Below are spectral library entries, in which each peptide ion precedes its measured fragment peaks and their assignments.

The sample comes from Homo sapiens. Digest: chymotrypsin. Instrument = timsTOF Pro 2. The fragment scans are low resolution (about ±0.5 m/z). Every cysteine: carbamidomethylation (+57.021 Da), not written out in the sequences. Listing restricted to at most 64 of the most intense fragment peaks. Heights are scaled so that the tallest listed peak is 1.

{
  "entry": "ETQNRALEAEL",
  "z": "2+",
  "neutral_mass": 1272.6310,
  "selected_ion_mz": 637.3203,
  "peak_mz": [243.2,252.1,261.2,286.2,330.2,332.2,341.7,359.2,393.2,398.7,428.8,456.8,461.2,462.8,463.3,471.8,472.3,472.8,498.3,507.3,508.3,529.8,558.3,558.3,562.8,563.3,566.8,571.8,572.3,574.3,589.3,595.3,605.3,612.6,628.3,629.3,648.0,682.3,700.4,713.4,733.1,767.4,785.4,795.4,796.4,813.4,814.4,833.9,900.4,912.4,913.5,915.5,924.4,925.5,942.5,943.5,995.5,996.5,1013.5,1014.5,1015.5,1116.0,1142.5,1143.5],
  "RelativeIntensity": [0.30,0.10,0.10,0.10,0.13,0.22,0.13,0.13,0.12,0.11,0.11,0.10,0.12,0.14,0.26,0.62,0.23,0.13,0.10,0.83,0.10,0.10,0.19,0.10,0.11,0.15,0.16,0.60,0.13,0.12,0.11,0.13,0.10,0.11,0.21,0.27,0.11,0.42,0.37,0.10,0.11,0.11,0.12,0.35,0.11,0.72,0.23,0.10,0.10,0.11,0.10,0.16,0.53,0.25,1.00,0.24,0.24,0.13,0.75,0.44,0.10,0.10,0.37,0.12],
  "label": ["y2-H2O","","y2","","","y3","","b3","","","","","y4","","","b8^2+","","","","b9^2+","","","","","","","","b10^2+","","y5","","","","","precursor-H2O^2+","b5","","b6-H2O","b6","","","","a7","b7-H2O","","b7","b7 iso1","","","","","y8","b8-H2O","","b8","b8 iso1","b9-H2O","","b9","b9 iso1","","","b10","b10 iso1"]
}
Certainty: firm

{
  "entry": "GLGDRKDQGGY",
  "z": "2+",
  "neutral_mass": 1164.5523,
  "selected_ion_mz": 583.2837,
  "peak_mz": [301.1,350.7,371.7,406.2,407.2,412.2,424.2,427.2,435.8,436.3,440.2,456.3,464.3,475.3,478.8,492.8,493.3,493.8,498.3,498.8,499.3,501.8,502.3,516.3,554.8,555.3,560.3,560.8,565.3,565.8,565.8,566.3,566.8,572.3,574.3,574.8,575.3,627.4,667.3,668.3,683.3,700.4,724.4,725.4,740.3,741.3,742.4,743.4,744.4,757.4,758.4,797.4,814.4,815.4,823.4,870.4,871.4,927.5,939.4,967.5,984.5,995.4,996.5,997.5],
  "RelativeIntensity": [0.09,0.10,0.09,0.08,0.10,0.39,0.16,0.19,0.28,0.21,0.08,0.16,0.19,0.12,0.09,0.42,0.37,0.12,0.69,0.30,0.09,1.00,0.36,0.13,0.17,0.12,0.27,0.10,0.38,0.40,0.10,0.20,0.20,0.15,0.38,0.82,0.44,0.30,0.09,0.11,0.20,0.11,0.15,0.14,0.22,0.11,0.88,0.36,0.12,0.25,0.09,0.20,0.49,0.11,0.24,0.22,0.11,0.22,0.10,0.08,0.08,0.67,0.33,0.10],
  "label": ["","","","y4-H2O","y4-NH3","y7^2+","y4","","","","","","","","","b10^2+","","","y9^2+","","","","","","y10^2+","","","","","","","","","","precursor-H2O^2+","","","b6","y6","","","","b7-H2O","","","","b7","b7 iso1","","","","","","","y7","b8","b8 iso1","b9","","b10-NH3","b10","y9","y9 iso1",""]
}
Certainty: firm